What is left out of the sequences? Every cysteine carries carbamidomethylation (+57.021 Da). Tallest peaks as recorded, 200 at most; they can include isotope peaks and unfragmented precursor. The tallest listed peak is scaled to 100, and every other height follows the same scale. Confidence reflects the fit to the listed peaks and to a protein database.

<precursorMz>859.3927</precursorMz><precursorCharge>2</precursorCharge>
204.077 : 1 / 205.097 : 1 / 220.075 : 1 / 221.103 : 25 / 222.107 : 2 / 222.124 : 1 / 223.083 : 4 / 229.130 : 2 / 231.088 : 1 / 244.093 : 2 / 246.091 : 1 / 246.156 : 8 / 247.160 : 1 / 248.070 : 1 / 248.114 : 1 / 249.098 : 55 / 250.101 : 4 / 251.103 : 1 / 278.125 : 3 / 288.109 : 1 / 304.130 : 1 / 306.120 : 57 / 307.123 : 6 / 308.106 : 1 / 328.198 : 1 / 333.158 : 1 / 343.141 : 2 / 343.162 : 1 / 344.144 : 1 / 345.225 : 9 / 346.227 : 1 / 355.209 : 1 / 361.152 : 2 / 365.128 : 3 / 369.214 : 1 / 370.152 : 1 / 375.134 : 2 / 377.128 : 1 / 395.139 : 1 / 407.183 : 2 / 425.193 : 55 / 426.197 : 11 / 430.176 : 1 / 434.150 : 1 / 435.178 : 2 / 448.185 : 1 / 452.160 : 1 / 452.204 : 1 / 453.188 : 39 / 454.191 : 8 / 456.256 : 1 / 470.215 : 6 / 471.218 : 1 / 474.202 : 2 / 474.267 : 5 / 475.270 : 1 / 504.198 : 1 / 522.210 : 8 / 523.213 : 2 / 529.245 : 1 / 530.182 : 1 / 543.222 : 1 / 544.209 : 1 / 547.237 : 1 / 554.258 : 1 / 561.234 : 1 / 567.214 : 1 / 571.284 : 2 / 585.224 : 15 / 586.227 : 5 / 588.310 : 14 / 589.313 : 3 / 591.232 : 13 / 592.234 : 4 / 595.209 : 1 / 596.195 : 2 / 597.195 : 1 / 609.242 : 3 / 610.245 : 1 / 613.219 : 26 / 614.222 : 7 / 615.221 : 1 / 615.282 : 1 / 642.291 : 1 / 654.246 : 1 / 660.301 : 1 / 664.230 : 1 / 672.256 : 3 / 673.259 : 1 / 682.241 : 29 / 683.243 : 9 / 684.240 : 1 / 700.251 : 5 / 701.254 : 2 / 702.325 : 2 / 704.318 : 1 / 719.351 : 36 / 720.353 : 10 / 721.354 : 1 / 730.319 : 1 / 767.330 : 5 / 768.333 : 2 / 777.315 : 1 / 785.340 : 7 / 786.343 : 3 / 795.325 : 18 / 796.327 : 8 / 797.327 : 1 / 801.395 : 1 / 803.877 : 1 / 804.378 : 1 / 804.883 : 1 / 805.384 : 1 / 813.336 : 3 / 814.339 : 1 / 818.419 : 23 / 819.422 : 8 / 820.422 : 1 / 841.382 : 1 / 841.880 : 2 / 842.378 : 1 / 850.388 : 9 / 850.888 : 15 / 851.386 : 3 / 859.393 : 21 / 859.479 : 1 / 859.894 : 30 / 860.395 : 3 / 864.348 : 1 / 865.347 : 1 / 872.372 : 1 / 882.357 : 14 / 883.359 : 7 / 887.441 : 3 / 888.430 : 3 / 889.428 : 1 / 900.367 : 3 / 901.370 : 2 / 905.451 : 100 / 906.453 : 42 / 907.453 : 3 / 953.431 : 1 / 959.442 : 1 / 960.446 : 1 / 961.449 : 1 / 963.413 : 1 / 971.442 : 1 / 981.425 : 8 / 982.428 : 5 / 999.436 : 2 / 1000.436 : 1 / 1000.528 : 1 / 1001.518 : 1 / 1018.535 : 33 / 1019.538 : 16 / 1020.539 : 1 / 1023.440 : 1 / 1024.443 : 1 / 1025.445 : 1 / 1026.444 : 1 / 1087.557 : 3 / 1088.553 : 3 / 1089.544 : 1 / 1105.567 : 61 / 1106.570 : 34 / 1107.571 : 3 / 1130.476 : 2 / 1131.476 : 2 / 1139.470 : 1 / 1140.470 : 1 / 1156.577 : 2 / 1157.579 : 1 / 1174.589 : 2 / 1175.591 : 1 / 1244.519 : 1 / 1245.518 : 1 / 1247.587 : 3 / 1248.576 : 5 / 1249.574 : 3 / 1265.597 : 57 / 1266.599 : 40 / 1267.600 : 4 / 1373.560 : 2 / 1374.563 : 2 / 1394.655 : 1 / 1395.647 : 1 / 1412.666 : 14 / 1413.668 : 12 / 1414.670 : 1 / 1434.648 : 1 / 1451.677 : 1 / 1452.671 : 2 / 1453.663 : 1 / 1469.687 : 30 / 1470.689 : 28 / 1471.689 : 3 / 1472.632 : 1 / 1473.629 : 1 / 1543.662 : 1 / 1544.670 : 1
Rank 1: [-17.0265]-QHGFCSISVMNEVAR - 99%
Modifications: cyclisation to pyroglutamate on the N-terminus
Molecular formula: C72H112N22O23S2
Calculated monoisotopic mass: 1716.7712 Da
Intensity explained: 93%
Bonds covered: 14 of 14
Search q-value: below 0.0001
From protein: Uncharacterized protein (CTHT_0052320, G0SDM6)
Position in protein: 152-166
Protein's organism: Chaetomium thermophilum
Residues whose order the peaks leave open: none
Assignments: 205.097 = internal GF, 220.075 = internal CS-CO, 221.103 = a2, 222.107 = a2 isotope, 229.130 = y2-NH3, 231.088 = b2-H2O, 244.093 = internal NE, 246.091 = internal MN, 246.156 = y2, 247.160 = y2 isotope, 248.070 = internal CS, 249.098 = b2, 250.101 = b2 isotope, 251.103 = b2 2nd isotope, 278.125 = a3, 288.109 = b3-H2O, 306.120 = b3, 307.123 = b3 isotope, 308.106 = internal FC, 328.198 = y3-NH3, 343.141 = internal CSI-H2O, 343.162 = internal NEV, 344.144 = internal CSI-H2O isotope, 345.225 = y3, 346.227 = y3 isotope, 361.152 = internal CSI, 365.128 = internal GFC, 375.134 = internal MNE, 377.128 = internal FCS-H2O, 395.139 = internal FCS, 425.193 = a4, 426.197 = a4 isotope, 435.178 = b4-H2O, 448.185 = internal CSIS, 452.160 = internal GFCS, 453.188 = b4, 454.191 = b4 isotope, 456.256 = y4-H2O, 474.202 = internal VMNE, 474.267 = y4, 475.270 = y4 isotope, 571.284 = y5-NH3, 585.224 = a5, 586.227 = a5 isotope, 588.310 = y5, 589.313 = y5 isotope, 595.209 = b5-H2O, 596.195 = b5-NH3, 597.195 = b5-NH3 isotope, 613.219 = b5, 614.222 = b5 isotope, 615.221 = b5 2nd isotope, 672.256 = a6, 673.259 = a6 isotope, 682.241 = b6-H2O, 683.243 = b6-H2O isotope, 684.240 = b6-H2O 2nd isotope, 700.251 = b6, 701.254 = b6 isotope, 702.325 = y6-NH3, 719.351 = y6, 720.353 = y6 isotope, 721.354 = y6 2nd isotope, 785.340 = a7, 786.343 = a7 isotope, 795.325 = b7-H2O, 796.327 = b7-H2O isotope, 797.327 = b7-H2O 2nd isotope, 801.395 = y7-NH3, 803.877 = y14^2+, 804.378 = y14^2+ isotope, 804.883 = y14^2+ 2nd isotope, 805.384 = y14^2+ 3rd isotope, 813.336 = b7, 814.339 = b7 isotope, 818.419 = y7, 819.422 = y7 isotope, 820.422 = y7 2nd isotope, 850.388 = precursor-H2O^2+, 850.888 = precursor-H2O^2+ isotope, 851.386 = precursor-H2O^2+ 2nd isotope, 859.393 = precursor^2+, 859.894 = precursor^2+ isotope, 860.395 = precursor^2+ 2nd isotope, 872.372 = a8, 882.357 = b8-H2O, 883.359 = b8-H2O isotope, 887.441 = y8-H2O, 888.430 = y8-NH3, 889.428 = y8-NH3 isotope, 900.367 = b8, 901.370 = b8 isotope, 905.451 = y8, 906.453 = y8 isotope, 907.453 = y8 2nd isotope, 971.442 = a9, 981.425 = b9-H2O, 982.428 = b9-H2O isotope, 999.436 = b9, 1000.436 = b9 isotope, 1000.528 = y9-H2O, 1001.518 = y9-NH3, 1018.535 = y9, 1019.538 = y9 isotope, 1020.539 = y9 2nd isotope, 1087.557 = y10-H2O, 1088.553 = y10-H2O isotope, 1105.567 = y10, 1106.570 = y10 isotope, 1107.571 = y10 2nd isotope, 1130.476 = b10, 1131.476 = b10 isotope, 1244.519 = b11, 1245.518 = b11 isotope, 1247.587 = y11-H2O, 1248.576 = y11-NH3, 1249.574 = y11-NH3 isotope, 1265.597 = y11, 1266.599 = y11 isotope, 1267.600 = y11 2nd isotope, 1373.560 = b12, 1374.563 = b12 isotope, 1394.655 = y12-H2O, 1395.647 = y12-NH3, 1412.666 = y12, 1413.668 = y12 isotope, 1414.670 = y12 2nd isotope, 1451.677 = y13-H2O, 1452.671 = y13-NH3, 1453.663 = y13-NH3 isotope, 1469.687 = y13, 1470.689 = y13 isotope, 1471.689 = y13 2nd isotope, 1472.632 = b13, 1473.629 = b13 isotope, 1543.662 = b14, 1544.670 = b14 isotope

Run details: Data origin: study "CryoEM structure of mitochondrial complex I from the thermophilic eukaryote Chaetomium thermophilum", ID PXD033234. Taxon: Thermochaetoides thermophila. Experimental condition: material: purified mitochondrial complex I. The digest was prepared with trypsin. Fragmentation was carried out by HCD, with Orbitrap Fusion Lumos as the instrument.